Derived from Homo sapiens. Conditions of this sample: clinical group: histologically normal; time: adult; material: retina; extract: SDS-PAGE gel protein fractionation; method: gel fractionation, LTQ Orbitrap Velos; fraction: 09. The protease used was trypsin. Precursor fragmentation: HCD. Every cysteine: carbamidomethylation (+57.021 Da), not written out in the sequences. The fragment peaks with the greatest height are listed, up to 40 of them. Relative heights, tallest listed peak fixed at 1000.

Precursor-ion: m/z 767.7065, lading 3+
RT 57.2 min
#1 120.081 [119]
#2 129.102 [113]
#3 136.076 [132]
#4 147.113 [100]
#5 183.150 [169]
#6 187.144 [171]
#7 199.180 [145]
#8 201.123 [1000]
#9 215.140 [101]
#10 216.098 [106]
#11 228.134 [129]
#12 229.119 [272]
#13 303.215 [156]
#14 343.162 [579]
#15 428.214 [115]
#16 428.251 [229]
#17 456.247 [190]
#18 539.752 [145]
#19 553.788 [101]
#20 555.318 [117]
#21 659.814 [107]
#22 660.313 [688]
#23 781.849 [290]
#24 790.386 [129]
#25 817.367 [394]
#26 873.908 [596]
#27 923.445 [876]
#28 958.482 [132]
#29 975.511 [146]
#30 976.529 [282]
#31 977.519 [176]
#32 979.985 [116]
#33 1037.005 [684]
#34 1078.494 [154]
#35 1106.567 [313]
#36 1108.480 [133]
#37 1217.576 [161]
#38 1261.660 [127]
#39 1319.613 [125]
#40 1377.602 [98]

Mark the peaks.
y1 = 147.113, y2 = 303.215, y6 = 790.386, y10 = 1217.576, y11 = 1377.602, y13++ = 781.849, y14++ = 817.367, y15++ = 873.908, y16++ = 923.445, y17++ = 979.985, y19++ = 1037.005, b2 = 229.119, b4 = 343.162, b5 = 456.247, b6 = 555.318, y1-H2O = 129.102, a2 = 201.123, a5 = 428.251, internal-LGG = 228.134

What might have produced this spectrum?
1) DLGGIVLANACGPCIGQ(+0.98)WDRK: 0.99

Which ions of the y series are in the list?
y1, y2, y6, y10, y11, y13, y14, y15, y16, y17 and y19.

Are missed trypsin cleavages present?
After R20; 1 in total.

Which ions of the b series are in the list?
b2, b4, b5 and b6.